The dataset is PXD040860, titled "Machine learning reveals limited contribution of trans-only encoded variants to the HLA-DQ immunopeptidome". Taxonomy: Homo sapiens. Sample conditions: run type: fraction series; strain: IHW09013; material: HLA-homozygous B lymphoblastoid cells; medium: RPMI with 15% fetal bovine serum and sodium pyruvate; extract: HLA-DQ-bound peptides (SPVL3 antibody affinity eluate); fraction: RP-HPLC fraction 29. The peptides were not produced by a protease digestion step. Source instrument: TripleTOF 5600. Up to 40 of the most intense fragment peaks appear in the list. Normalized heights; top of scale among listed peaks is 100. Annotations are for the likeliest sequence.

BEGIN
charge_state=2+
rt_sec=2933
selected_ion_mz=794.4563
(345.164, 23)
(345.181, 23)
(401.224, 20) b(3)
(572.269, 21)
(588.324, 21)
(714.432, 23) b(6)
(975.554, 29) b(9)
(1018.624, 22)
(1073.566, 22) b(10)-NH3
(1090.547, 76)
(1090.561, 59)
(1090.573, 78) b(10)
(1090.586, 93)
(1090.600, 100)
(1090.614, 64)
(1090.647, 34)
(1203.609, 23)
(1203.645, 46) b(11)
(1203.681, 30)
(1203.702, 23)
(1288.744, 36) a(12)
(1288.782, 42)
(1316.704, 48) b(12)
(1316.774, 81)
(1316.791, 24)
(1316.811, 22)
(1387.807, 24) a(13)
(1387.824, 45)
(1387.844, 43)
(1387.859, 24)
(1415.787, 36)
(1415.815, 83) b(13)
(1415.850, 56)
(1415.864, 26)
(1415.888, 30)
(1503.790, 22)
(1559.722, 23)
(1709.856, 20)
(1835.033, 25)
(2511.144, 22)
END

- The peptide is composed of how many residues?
  Peptide length = 15 residues.

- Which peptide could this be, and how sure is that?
  RPFSLLGFGDILVPG
Assignment confidence: 99%